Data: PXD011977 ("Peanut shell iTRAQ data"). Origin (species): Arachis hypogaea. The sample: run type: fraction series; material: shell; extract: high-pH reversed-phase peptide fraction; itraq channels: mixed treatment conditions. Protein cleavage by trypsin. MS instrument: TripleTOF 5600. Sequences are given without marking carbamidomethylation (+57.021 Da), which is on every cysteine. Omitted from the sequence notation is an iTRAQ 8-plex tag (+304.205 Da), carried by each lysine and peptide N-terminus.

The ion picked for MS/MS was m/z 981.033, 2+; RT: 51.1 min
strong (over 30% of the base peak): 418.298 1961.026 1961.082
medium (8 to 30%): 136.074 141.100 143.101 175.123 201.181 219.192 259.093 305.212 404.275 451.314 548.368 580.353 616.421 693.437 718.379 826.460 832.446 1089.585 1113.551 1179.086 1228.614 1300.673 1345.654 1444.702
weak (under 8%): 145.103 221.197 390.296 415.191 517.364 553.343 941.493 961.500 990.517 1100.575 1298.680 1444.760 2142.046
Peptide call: IVVMSSVDSWLPAPR, very likely
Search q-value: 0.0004; Stretches of unproven order: M4-V7, S9-W10, L11-R15
Annotated peaks: 1961.082 -> precursor | 418.298 -> b1 | 826.460 -> y7 | 305.212 -> tag ion | 1444.702 -> y13 | 1345.654 -> y12 | 390.296 -> a1 | 941.493 -> y8 | 553.343 -> y5 | 517.364 -> b2